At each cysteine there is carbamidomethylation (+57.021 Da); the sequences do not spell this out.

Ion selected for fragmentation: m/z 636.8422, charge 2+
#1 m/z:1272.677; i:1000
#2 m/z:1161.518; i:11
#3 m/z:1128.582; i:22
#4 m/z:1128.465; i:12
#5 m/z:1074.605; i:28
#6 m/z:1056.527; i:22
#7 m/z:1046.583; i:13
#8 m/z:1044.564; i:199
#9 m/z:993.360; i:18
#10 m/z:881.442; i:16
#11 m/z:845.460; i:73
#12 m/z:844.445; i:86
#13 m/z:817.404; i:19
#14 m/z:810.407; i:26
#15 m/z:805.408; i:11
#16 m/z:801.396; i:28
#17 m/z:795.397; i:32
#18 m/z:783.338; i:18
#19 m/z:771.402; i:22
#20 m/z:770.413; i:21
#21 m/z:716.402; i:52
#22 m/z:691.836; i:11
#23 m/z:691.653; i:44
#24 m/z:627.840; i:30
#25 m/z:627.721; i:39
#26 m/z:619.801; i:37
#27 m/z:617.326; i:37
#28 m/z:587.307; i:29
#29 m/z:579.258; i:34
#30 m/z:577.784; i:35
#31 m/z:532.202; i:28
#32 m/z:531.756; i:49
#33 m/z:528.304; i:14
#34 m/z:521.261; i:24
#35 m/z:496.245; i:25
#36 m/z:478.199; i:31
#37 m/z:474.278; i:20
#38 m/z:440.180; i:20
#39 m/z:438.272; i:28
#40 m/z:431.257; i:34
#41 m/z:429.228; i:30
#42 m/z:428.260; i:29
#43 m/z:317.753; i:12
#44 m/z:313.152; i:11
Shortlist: {"VEK[+72.0211]QVNDAVAK": "medium"}
Neutral mass: 1271.670 Da
Ions assigned:
429.228 → b(3)
587.307 → y(10) 2+
617.326 → y(6)
627.840 → precursor-H2O 2+
716.402 → y(7)
770.413 → b(6)
844.445 → y(8)
1044.564 → y(9)
1272.677 → precursor

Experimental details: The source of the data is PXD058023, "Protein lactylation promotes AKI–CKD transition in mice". The sample material stems from Mus musculus. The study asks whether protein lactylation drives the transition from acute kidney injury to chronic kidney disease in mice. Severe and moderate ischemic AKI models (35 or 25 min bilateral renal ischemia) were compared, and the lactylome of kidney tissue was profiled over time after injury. Experimental condition: material: kidney. Digestion was done with trypsin. Instrument used: timsTOF Pro. Where isotope peaks gave a fragment's charge, it was converted to its singly charged m/z.